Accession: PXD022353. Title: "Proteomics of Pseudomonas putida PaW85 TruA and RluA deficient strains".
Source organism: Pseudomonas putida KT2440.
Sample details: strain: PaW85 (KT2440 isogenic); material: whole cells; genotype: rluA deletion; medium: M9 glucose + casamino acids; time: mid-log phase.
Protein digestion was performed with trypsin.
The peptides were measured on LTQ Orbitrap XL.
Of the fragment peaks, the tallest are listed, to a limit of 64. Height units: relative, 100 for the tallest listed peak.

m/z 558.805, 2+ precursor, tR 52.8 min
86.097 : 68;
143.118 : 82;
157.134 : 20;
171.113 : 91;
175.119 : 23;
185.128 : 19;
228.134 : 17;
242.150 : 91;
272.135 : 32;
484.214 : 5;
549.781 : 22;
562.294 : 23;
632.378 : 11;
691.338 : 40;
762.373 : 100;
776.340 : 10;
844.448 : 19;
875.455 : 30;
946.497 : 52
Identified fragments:
175.119 y1
562.294 y5
691.338 y6
762.373 y7
875.455 y8
946.497 y9
171.113 b2
242.150 b3
143.118 a2
157.134 int. AL-CO
185.128 int. AL
86.097 Imm-L/I
Assignment: AVALAEQTSAR (confidence 0.99)
Modifications: none; Elemental formula: C46H81N15O17